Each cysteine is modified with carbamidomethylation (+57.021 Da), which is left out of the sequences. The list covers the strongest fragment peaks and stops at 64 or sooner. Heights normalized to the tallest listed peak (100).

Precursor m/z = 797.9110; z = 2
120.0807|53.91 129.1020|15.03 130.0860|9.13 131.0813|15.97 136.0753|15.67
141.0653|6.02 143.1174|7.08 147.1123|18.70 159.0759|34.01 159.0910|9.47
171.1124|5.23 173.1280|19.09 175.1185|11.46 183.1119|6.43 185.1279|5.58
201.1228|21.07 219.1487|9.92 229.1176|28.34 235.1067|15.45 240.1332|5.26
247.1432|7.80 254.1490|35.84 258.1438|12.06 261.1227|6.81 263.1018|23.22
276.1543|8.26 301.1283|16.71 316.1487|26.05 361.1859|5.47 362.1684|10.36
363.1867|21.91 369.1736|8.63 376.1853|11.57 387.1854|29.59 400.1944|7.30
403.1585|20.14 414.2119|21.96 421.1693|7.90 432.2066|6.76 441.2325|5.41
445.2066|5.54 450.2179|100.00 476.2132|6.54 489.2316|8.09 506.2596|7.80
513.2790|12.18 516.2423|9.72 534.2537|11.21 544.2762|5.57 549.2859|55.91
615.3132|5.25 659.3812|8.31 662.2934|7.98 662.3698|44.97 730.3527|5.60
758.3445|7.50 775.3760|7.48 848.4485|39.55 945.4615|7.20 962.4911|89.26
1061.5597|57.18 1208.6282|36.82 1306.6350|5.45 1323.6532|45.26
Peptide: ASIDFVNWLVSSEK (confidence 0.99)
Calculated monoisotopic mass: 1593.8039 Da; Precursor mass error: +2.2 ppm; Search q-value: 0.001; Precursor neutral mass: 1593.807 Da; Order not shown by the fragments: A1-S2
Identified fragments: 120.08 imm. F | 129.10 y1-H2O | 130.09 y1-NH3 | 131.08 a2 | 141.07 b2-H2O | 147.11 y1 | 159.08 b2 | 159.09 imm. W | 173.13 internal SI-CO | 183.11 internal SI-H2O | 201.12 internal SI | 219.15 internal FV-CO | 229.12 internal ID | 235.11 internal DF-CO | 247.14 internal FV | 254.15 b3-H2O | 258.14 y2-H2O | 263.10 internal DF | 276.15 y2 | 301.13 internal NW | 316.15 internal SID | 361.19 internal FVN | 362.17 internal DFV | 363.19 y3 | 369.17 b4-H2O | 376.19 internal IDF | 387.19 b4 | 400.19 internal VNW | 414.21 internal NWL | 432.21 y4-H2O | 450.22 y4 | 476.21 internal DFVN | 506.26 a5 | 513.28 internal VNWL | 516.24 b5-H2O | 534.25 b5 | 549.29 y5 | 615.31 b6-H2O | 662.37 y6 | 848.45 y7 | 945.46 y8-NH3 | 962.49 y8 | 1061.56 y9 | 1208.63 y10 | 1306.64 y11-NH3 | 1323.65 y11

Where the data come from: Experimental condition: organism: Homo sapiens; material: ancient dental calculus; protein fraction: insoluble (GuHCl). Protein cleavage by trypsin.